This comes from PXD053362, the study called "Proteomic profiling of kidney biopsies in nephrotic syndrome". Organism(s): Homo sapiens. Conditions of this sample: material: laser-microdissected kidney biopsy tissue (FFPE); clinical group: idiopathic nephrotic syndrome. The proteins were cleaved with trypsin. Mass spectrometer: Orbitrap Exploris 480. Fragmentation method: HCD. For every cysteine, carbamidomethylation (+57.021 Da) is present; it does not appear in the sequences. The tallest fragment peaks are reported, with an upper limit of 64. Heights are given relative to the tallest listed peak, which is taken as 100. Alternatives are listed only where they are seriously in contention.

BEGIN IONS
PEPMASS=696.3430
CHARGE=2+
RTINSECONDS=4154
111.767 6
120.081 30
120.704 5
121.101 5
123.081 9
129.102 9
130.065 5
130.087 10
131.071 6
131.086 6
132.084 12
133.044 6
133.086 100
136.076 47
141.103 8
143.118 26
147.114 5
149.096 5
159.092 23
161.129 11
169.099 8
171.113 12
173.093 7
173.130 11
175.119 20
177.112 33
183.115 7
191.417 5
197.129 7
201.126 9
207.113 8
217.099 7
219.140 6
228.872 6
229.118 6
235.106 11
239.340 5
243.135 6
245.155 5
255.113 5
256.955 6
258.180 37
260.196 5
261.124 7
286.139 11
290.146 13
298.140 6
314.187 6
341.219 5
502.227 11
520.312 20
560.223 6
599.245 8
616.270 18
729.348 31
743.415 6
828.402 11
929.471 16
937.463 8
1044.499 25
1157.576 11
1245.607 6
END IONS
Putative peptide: FSLDTVINPDDR [99%]
Mods: none | Monoisotopic mass: 1390.6729 Da | Precursor error: -1.0 ppm | Intensity explained: 26% | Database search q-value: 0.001 | Source protein: Iron-sulfur cluster assembly 2 homolog, mitochondrial (ISCA2, Q86U28) | Organism: Homo sapiens | Order not shown by the fragments: F1-S2, T5-V6, P9-D10
Ions assigned:
  120.081 imm. F
  175.119 y(1)
  207.113 a(2)
  217.099 b(2)-H2O
  235.106 b(2)
  290.146 y(2)
  502.227 y(4)
  599.245 y(5)-NH3
  616.270 y(5)
  729.348 y(6)
  929.471 y(8)
  1044.499 y(9)
  1157.576 y(10)